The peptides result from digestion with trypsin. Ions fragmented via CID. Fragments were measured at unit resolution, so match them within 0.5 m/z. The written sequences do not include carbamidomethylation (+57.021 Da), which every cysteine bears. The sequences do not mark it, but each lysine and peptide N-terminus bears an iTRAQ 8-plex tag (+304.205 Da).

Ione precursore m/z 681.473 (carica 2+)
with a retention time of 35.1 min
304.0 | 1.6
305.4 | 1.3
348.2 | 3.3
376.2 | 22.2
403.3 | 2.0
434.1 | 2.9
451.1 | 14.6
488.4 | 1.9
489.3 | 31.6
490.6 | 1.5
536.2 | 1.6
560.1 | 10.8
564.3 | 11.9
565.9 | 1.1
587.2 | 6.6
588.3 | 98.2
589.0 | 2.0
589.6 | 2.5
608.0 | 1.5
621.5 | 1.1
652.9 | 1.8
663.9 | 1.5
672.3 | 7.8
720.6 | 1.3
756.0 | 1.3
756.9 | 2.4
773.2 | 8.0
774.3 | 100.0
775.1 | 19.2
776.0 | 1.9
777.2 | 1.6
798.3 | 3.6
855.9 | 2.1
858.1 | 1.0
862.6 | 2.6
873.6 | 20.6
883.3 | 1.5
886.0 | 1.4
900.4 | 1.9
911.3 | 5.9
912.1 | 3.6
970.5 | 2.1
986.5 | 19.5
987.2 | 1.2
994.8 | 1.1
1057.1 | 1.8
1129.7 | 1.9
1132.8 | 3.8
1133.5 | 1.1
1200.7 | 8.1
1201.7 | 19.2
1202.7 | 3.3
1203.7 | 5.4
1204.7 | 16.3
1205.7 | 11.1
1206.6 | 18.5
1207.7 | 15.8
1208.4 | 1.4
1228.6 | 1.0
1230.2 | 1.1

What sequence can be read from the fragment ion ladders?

The 2+ precursor at m/z 681.473 corresponds to a neutral mass of 1360.931 Da.

y series, read from the C-terminus, beginning at water plus a proton (19.018):
y1 451.1: +432.1 = K(+304.21)
y2 564.3: +113.2 = L/I
y4 774.3: +210.0 = a gap that fits L/I + P (order open)
y5 873.6: +99.3 = V
y6 986.5: +112.9 = L/I
From the final y ion to the full peptide (MH+): 375.4 = A with the terminal +304.21

b series from the N-terminal end, starting value H+ (1.007):
b1 376.2: +375.2 = A with the terminal +304.21
b2 489.3: +113.1 = L/I
b3 588.3: +99.0 = V
b5 798.3: +210.0 = a gap that fits L/I + P (order open)
b6 911.3: +113.0 = L/I
From the final b ion to the full peptide (MH+, water subtracted): 432.6 = K(+304.21)

The steps fix ALV[gap 210.0]LK, where a mass stands for residues that they leave open. Read L as L or I.

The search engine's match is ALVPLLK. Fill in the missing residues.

The gap of 210.0 is PL, calculated 210.137.
Peptide mass: 1360.927 Da (calculated).

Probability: 95%
Peak labels:
348.2,a1
376.2,b1
434.1,y1-NH3
451.1,y1
489.3,b2
560.1,a3
564.3,y2
588.3,b3
672.3,p-H2O(2+)
774.3,y4
798.3,b5
873.6,y5
911.3,b6
986.5,y6